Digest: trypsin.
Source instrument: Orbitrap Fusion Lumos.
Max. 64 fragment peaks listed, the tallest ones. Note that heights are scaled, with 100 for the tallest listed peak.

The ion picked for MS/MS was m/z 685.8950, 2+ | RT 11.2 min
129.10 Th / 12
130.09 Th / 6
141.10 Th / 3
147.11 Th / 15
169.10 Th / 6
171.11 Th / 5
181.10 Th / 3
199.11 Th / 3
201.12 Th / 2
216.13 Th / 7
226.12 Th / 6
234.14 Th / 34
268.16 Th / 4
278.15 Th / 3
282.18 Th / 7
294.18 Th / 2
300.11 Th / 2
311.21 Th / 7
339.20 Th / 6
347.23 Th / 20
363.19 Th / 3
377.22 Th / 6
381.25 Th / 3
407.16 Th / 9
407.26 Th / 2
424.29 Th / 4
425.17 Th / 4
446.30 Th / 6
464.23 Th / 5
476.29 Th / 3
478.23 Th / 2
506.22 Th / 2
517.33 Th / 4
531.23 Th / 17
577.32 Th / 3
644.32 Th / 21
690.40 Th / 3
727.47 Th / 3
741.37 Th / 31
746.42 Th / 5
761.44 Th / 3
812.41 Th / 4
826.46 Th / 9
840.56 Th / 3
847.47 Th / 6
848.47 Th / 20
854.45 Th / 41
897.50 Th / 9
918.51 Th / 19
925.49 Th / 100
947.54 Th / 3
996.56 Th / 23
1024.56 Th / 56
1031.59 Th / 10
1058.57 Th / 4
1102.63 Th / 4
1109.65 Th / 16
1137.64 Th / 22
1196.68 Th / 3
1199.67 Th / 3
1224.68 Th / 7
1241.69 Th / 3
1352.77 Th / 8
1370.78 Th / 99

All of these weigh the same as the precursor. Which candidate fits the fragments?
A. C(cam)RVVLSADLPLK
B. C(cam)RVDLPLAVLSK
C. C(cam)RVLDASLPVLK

Candidate B: C(cam)RVDLPLAVLSK.

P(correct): 99%
Annotation:
  925.49 b8
  1370.78 precursor
  1024.56 b9
  854.45 b7
  234.14 y2
  741.37 b6
  996.56 a9
  1137.64 b10
  644.32 b5
  347.23 y3
  531.23 b4
  1109.65 a10
  147.11 y1
  129.10 y1-H2O
  897.50 a8
  826.46 a7
  1224.68 b11
  282.18 PLA internal
  216.13 y2-H2O
  130.09 y1-NH3
  446.30 y4
  171.11 AV internal
  517.33 y5
  727.47 y7
  381.25 PLAV internal
  1196.68 a11
  300.11 b2-NH3
  201.12 LS internal